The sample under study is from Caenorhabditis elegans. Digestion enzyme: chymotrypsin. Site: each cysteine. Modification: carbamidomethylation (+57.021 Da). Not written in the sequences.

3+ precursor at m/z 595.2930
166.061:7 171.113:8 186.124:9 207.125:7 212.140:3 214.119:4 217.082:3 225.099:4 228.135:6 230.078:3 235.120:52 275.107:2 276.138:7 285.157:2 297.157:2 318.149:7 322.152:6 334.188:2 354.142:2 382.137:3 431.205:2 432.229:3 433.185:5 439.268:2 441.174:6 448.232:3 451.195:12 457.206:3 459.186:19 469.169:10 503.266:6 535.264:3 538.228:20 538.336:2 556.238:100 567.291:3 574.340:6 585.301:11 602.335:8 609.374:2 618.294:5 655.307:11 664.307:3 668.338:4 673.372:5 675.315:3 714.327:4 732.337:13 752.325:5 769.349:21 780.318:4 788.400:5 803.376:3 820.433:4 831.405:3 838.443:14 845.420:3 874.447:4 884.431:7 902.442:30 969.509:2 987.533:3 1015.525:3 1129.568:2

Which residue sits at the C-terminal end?
Serine, symbol S.

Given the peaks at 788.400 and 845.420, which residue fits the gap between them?
A residue mass of 57.021, that of glycine (G), matches the observed gap of 57.020.

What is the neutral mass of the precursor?
Using (m/z − 1.00728) × 3, the mass is 1782.857 Da.

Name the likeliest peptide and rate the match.
AVM[Oxidation]KGVADGGINVPHSES
Assignment confidence: very strong

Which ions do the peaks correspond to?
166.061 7 ?
171.113 8 b2
186.124 9 internal KG
207.125 7 internal PH-28
212.140 3 ?
214.119 4 internal NV
217.082 3 y2-18
225.099 4 internal HS
228.135 6 internal IN
230.078 3 internal DGG
235.120 52 internal PH
275.107 2 ?
276.138 7 internal M[Oxidation]K
285.157 2 internal GIN
297.157 2 ?
318.149 7 b3
322.152 6 internal PHS
334.188 2 internal VPH
354.142 2 internal HSE
382.137 3 ?
431.205 2 ?
432.229 3 internal VM[Oxidation]KG
433.185 5 ?
439.268 2 b5-64
441.174 6 y4-18
448.232 3 internal NVPH
451.195 12 internal PHSE
457.206 3 ?
459.186 19 y4
469.169 10 ?
503.266 6 b5
535.264 3 ?
538.228 20 y5-18
538.336 2 b6-64
556.238 100 y5
567.291 3 ?
574.340 6 a6
585.301 11 ?
602.335 8 b6
609.374 2 b7-64
618.294 5 ?
655.307 11 y6
664.307 3 ?
668.338 4 ?
673.372 5 b7
675.315 3 ?
714.327 4 ?
732.337 13 ?
752.325 5 y7-17
769.349 21 y7
780.318 4 ?
788.400 5 b8
803.376 3 ?
820.433 4 ?
831.405 3 b17-17(2+)
838.443 14 b10-64
845.420 3 b9
874.447 4 a10
884.431 7 b10-18
902.442 30 b10
969.509 2 ?
987.533 3 a11
1015.525 3 b11
1129.568 2 b12

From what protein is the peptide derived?
Large ribosomal subunit protein uL18 (rpl-5, P49405), residues 160 to 177.

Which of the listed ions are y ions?
y4, y5, y6 and y7.

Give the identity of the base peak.
m/z 556.238: y5, the last 5 residues (PHSES), charge 1+.